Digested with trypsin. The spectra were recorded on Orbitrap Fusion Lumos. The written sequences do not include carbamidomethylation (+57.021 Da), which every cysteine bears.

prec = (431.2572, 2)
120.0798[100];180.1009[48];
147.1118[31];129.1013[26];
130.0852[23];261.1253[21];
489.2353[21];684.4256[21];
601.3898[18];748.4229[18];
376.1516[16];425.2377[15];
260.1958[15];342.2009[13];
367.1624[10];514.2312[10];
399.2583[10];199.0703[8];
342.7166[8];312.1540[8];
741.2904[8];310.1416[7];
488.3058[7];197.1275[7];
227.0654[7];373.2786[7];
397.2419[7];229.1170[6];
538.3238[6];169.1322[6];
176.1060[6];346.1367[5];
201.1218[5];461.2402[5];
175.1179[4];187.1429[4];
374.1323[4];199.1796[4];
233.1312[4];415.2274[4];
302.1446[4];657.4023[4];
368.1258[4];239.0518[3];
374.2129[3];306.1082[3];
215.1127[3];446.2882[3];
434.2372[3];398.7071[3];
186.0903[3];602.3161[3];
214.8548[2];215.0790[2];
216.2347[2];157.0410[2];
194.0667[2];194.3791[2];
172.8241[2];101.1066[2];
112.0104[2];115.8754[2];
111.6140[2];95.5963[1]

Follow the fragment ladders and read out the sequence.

The 2+ precursor ion, m/z 431.2572, has neutral mass 860.500 Da.

y ions, from the C-terminus, starting at water plus a proton (19.018):
y1 147.1118: +128.0940 = K
y2 260.1958: +113.0840 = L/I
y3 373.2786: +113.0828 = L/I
y4 488.3058: +115.0272 = D
y5 601.3898: +113.0840 = L/I
y6 748.4229: +147.0331 = M(+15.99)
Going from the last y ion to the whole peptide (MH+): 113.08 = L/I

From a start of one proton (1.007), the b ions read from the N-terminal end:
b2 261.1253: +260.1180 = possibly L/I + M(+15.99), or P + Y
b3 374.2129: +113.0876 = L/I
b4 489.2353: +115.0224 = D
b5 602.3161: +113.0808 = L/I
The whole peptide (MH+ - H2O) lies 241.18 above the last b ion, matching possibly K + L/I

The peptide in the match is IM(ox)LDIIK, at 860.504 Da by calculation. Note that the steps do not separate L from I.

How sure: 0.99
Assignments:
mz,ion
147.1118,y(1)
129.1013,y(1)-18
130.0852,y(1)-17
261.1253,b(2)
489.2353,b(4)
684.4256,y(6)-64
601.3898,y(5)
748.4229,y(6)
376.1516,int. M(ox)LD
425.2377,b(4)-64
260.1958,y(2)
342.2009,int. LDI
399.2583,prec-64(2+)
488.3058,y(4)
197.1275,b(2)-64
373.2786,y(3)
538.3238,b(5)-64
461.2402,a(4)
233.1312,a(2)
374.2129,b(3)
602.3161,b(5)
101.1066,Imm-K